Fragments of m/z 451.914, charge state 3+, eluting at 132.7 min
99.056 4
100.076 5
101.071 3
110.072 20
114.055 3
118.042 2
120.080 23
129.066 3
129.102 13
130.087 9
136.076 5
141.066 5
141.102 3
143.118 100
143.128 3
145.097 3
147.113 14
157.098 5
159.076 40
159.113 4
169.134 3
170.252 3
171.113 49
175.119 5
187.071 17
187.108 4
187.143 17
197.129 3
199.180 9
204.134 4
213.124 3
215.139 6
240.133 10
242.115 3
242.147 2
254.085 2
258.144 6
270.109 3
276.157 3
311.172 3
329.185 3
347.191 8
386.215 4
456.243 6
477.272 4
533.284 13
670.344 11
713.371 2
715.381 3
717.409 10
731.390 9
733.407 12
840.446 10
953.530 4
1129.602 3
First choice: DATLLGLHFNPR (0.99)
Elemental formula: C61H96N18O17
Calculated monoisotopic mass: 1352.7201 Da
Share of listed intensity explained: 29%
Source protein: Galectin (LGALS1, A0A674HPJ3)
Protein positions: 40-51
Taxon: Taeniopygia guttata
Order not fixed by the main ion series: D1-A2, T3-L4, G6-L7, N10-P11
Ions assigned:
110.072,immonium H
120.080,immonium F
159.076,a2
175.119,y1
187.071,b2
270.109,b3-H2O
386.215,y3
477.272,y8^2+
533.284,y4
670.344,y5
840.446,y7
953.530,y8

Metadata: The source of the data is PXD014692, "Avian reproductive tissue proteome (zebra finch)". The sample analysed here came from Taeniopygia guttata. Recorded for this sample: run type: fraction series; extract: RIPA buffer protein extract, SDS-PAGE in-gel tryptic digest. Peptides were generated by digestion with trypsin. Instrument = Q Exactive; fragmentation = HCD.